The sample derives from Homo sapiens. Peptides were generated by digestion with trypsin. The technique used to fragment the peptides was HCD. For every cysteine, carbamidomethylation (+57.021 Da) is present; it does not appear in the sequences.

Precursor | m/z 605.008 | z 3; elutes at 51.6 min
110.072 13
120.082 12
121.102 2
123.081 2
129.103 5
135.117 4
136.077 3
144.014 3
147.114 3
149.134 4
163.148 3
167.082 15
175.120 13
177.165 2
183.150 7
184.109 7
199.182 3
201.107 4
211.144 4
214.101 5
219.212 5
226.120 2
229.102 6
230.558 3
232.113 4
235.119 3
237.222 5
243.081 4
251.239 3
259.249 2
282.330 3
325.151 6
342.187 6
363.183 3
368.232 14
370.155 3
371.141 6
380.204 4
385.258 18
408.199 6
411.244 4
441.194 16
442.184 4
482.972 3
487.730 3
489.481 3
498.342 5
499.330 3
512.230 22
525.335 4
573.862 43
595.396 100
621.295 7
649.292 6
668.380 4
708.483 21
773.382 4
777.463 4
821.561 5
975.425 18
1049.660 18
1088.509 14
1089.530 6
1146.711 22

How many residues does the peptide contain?
17 residues in total.

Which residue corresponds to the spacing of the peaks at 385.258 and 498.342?
The two peaks differ by 113.084; this matches leucine or isoleucine (L/I), residue mass 113.084.

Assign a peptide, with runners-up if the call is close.
#1 QMGAAAHPPMILPLPLR (prob. 99%)

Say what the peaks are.
Imm-H 110.072, y1+ 175.120, internal LP-CO 183.150, internal PM-CO 201.107, internal LP 211.144, internal PM 229.102, a2+ 232.113, internal HP 235.119, b2-NH3+ 243.081, b7-H2O++ 325.151, internal PMI 342.187, y3-NH3+ 368.232, b4-H2O+ 370.155, b4-NH3+ 371.141, y3+ 385.258, b5-H2O+ 441.194, b5-NH3+ 442.184, b10-H2O++ 487.730, y4+ 498.342, b6-H2O+ 512.230, y9++ 525.335, y10++ 573.862, y5+ 595.396, b7-H2O+ 649.292, y6+ 708.483, y15++ 777.463, y7+ 821.561, b10-NH3+ 975.425, y9+ 1049.660, b11-NH3+ 1088.509, y10+ 1146.711

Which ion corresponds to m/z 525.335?
The ion observed at m/z 525.335 is y9++. It represents the last 9 residues (PMILPLPLR), charge 2+.